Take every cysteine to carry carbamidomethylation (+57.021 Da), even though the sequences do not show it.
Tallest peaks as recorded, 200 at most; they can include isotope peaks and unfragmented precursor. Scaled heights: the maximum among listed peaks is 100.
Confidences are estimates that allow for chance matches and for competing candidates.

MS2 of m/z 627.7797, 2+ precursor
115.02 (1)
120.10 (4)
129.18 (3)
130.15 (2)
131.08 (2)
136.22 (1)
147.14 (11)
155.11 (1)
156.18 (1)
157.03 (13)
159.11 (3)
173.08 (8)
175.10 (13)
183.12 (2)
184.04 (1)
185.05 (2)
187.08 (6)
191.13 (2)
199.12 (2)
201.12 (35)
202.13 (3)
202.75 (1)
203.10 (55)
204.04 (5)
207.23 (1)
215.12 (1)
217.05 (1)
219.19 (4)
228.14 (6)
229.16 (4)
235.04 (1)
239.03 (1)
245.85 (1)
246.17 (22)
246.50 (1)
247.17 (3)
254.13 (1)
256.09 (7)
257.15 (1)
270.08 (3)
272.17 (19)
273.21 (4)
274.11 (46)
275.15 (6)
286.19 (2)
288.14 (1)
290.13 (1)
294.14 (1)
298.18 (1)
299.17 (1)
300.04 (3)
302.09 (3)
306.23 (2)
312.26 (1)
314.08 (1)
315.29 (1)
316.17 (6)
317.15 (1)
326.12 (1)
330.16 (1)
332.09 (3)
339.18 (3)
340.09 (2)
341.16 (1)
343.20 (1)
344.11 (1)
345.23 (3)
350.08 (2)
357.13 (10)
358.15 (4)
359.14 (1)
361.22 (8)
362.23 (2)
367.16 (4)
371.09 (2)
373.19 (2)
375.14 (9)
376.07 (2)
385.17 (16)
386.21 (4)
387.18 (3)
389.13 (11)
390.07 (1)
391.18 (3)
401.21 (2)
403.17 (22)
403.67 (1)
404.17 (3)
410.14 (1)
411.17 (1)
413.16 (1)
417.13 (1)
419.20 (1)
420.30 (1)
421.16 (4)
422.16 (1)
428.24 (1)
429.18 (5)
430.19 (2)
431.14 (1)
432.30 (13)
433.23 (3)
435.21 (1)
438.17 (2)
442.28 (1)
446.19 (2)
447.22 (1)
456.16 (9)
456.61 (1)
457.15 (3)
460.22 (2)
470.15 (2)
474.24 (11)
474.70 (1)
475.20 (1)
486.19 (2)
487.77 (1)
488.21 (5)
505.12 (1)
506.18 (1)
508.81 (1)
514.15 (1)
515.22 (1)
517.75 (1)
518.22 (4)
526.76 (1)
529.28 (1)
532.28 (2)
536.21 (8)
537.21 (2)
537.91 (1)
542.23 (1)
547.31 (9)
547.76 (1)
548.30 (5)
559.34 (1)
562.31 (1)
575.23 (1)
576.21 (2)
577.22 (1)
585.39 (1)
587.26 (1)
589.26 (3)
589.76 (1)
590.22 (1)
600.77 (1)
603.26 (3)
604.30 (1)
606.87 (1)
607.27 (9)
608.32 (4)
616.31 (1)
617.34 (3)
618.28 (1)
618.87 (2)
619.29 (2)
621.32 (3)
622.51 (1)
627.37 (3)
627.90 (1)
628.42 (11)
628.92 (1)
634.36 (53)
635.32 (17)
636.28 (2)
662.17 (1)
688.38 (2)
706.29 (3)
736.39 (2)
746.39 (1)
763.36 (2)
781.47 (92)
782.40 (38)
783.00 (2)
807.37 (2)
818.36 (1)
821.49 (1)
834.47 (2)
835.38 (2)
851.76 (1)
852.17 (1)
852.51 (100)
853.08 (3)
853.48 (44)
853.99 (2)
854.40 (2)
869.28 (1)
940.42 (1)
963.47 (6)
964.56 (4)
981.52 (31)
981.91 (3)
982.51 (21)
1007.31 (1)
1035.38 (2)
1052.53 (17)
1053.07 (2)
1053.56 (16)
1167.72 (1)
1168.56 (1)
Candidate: SDAEAFSDADVK, probability 0.99
Monoisotopic mass: 1253.5412 Da | Mass error: +2.9 ppm | Bonds covered: 9 of 11 | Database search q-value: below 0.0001 | Organism: Nitrosopumilus maritimus | Residues the ladder does not order: S1-D2, D10-V11
Annotated peaks:
y1+ 147.14
y3+ 361.22
y4+ 432.30
y5+ 547.31
y6+ 634.36
y7+ 781.47
y8+ 852.51
y9+ 981.52
y10+ 1052.53
b2+ 203.10
b3+ 274.11
b4+ 403.17
b5+ 474.24
b6+ 621.32
y1-H2O+ 129.18
y6-NH3+ 617.34
y7-H2O+ 763.36
y8-NH3+ 835.38
y9-H2O+ 963.47
b3-H2O+ 256.09
b4-H2O+ 385.17
b5-H2O+ 456.16
b6-H2O+ 603.26
a2+ 175.10
a4+ 375.14
a5+ 446.19
a3+ or y2+ 246.17
Imm-F 120.10
y3+ isotope 362.23
b4-H2O+ isotope 386.21
y4+ isotope 433.23
b6-H2O+ isotope 604.30
y6-NH3+ isotope 618.28
b6+ isotope 622.51
y6+ isotope 635.32
y7+ isotope 782.40

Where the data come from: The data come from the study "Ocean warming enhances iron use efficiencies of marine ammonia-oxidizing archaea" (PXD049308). The sample was sourced from Nitrosopumilus maritimus SCM1. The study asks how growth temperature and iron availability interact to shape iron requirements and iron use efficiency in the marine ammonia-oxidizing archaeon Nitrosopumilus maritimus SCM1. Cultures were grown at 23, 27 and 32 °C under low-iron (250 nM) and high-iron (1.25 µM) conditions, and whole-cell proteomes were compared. Sample details: strain: SCM1; material: whole cells; medium: trace metal clean medium with 1 mM ammonia. The proteins were cleaved with trypsin. The mass spectrometer used for acquisition was Orbitrap Fusion. MS2 resolution: low (0.5 m/z tolerance).